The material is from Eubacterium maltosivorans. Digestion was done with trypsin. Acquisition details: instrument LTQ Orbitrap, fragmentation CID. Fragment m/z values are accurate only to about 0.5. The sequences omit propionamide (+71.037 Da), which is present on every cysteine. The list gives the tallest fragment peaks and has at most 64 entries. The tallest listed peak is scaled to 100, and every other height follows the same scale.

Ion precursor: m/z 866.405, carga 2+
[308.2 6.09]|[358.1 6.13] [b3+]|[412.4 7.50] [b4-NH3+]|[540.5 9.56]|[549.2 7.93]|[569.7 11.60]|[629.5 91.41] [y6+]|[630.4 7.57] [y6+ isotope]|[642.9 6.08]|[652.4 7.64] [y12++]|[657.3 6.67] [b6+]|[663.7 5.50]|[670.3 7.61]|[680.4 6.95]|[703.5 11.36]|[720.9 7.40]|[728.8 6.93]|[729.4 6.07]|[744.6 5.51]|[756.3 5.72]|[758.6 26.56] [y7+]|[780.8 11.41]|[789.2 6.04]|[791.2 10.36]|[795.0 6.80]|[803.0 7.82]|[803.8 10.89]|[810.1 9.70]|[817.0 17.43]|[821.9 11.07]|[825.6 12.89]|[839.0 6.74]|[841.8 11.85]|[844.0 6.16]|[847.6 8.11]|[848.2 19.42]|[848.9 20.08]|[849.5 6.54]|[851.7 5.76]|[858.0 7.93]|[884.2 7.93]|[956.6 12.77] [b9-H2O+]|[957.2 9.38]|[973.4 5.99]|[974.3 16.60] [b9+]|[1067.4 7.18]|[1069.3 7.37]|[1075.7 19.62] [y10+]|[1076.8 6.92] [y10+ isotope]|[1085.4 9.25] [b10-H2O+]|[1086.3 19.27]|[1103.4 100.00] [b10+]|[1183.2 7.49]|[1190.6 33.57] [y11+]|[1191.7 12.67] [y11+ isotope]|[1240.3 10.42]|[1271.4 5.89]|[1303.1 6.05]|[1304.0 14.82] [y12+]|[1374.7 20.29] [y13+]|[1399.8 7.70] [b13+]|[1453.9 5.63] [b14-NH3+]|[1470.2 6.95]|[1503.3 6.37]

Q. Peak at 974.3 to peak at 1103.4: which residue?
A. The step is 129.1; glutamate (E) has residue mass 129.0 and matches it.

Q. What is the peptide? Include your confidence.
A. NNEALDM[Oxidation]GLEPAQASR (0.99)

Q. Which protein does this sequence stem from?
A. DNA-directed RNA polymerase subunit beta' (rpoC, A0A4P9C8M9), residues 1079 to 1094.